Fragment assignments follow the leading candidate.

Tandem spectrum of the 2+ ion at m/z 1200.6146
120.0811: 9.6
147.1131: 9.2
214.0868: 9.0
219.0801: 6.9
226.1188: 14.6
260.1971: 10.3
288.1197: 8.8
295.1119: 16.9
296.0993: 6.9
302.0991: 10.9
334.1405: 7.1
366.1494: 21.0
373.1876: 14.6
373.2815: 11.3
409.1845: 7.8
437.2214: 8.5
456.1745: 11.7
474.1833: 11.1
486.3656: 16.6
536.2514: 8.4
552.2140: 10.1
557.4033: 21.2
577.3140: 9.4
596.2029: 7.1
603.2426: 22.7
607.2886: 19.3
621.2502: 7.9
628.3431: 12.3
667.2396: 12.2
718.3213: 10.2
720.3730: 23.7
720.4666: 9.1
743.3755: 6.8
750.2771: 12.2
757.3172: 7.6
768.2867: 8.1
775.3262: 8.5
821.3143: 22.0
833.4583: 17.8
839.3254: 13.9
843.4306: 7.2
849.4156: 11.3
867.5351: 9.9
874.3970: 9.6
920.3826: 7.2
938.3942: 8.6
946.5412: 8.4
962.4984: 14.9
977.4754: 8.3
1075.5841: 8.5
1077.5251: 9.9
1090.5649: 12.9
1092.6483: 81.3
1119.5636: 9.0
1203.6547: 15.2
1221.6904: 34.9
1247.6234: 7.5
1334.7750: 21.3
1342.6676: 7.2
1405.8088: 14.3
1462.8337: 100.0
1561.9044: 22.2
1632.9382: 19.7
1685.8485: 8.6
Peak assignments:
147.11,y(1)
260.20,y(2)
373.28,y(3)
486.37,y(4)
557.40,y(5)
720.47,y(6)
867.54,y(7)
1092.65,y(9)
1221.69,y(10)
1334.78,y(11)
1405.81,y(12)
1462.83,y(13)
1561.90,y(14)
1632.94,y(15)
288.12,b(3)
474.18,b(5)
621.25,b(6)
768.29,b(7)
839.33,b(8)
938.39,b(9)
456.17,b(5)-H2O
603.24,b(6)-H2O
750.28,b(7)-H2O
775.33,b(8)-CH4SO
821.31,b(8)-H2O
874.40,b(9)-CH4SO
920.38,b(9)-H2O
219.08,int(M[Oxidation]A)
226.12,int(PQ)
295.11,int(FM[Oxidation])
302.10,int(DGE)
334.14,int(GEF)
366.15,int(FM[Oxidation]A)
373.19,int(PQF)
536.25,int(PQFY)
607.29,int(PQFYA)
720.37,int(PQFYAL)
120.08,F immonium
Interpretation: TADGEFM[Oxidation]AVGAIEPQFYALLLK
Certainty: 0.99
Chemical formula: C111H170N24O33S | Precursor error: +2.6 ppm | Intensity explained: 73% | From protein: Alpha-methylacyl-CoA racemase (Amacr, O09174) | Location: 224-245 | Species: Mus musculus | Observed mass: 2399.215 Da

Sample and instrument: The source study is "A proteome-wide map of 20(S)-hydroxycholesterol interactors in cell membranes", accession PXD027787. The sample material stems from Mus musculus. The sample: strain: NIH3T3; material: cell lysate; extract: biotinylated 20(S)-hydroxycholesterol probe pulldown. The proteins had been digested by trypsin. Method used for fragmentation: HCD.